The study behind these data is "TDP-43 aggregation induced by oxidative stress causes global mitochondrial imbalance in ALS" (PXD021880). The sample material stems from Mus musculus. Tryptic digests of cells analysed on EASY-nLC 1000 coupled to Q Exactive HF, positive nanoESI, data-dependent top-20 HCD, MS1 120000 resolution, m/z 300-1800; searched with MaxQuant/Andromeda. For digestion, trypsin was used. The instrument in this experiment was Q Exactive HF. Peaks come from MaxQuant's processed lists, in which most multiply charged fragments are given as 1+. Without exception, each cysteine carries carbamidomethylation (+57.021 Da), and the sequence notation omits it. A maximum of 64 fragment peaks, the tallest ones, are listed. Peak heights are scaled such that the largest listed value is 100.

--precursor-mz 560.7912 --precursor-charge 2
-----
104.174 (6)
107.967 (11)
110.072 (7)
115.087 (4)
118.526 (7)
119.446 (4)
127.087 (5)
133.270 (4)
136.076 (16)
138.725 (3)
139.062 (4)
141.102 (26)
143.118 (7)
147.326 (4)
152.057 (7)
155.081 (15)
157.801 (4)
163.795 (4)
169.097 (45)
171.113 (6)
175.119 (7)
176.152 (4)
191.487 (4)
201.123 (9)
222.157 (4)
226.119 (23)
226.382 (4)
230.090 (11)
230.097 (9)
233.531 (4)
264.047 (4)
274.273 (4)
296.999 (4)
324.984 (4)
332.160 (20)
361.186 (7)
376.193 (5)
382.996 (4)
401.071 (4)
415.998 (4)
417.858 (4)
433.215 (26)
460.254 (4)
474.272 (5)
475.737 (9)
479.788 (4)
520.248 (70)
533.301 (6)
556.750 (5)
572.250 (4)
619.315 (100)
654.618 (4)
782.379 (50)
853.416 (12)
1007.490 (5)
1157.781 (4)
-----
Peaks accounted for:
mz,ion
127.087,GP-CO internal
136.076,Imm-Y
141.102,PA-CO internal
143.118,a2
155.081,GP internal
169.097,PA internal
171.113,b2
175.119,y1
226.119,GPA internal
332.160,PAY internal
376.193,y4
433.215,y5
475.737,y10++
520.248,y6
619.315,y7
782.379,y8
853.416,y9
1007.490,y11
Likeliest peptide: IGPAYVSGGGSR
Estimated confidence: 99%
Modified residues: none | Chemical formula: C48H77N15O16 | Monoisotopic mass: 1119.5673 Da | Precursor mass error: +0.5 ppm | Intensity explained: 70% | Cleavages seen: 9 of 11 | Residues the ladder does not order: G9-S11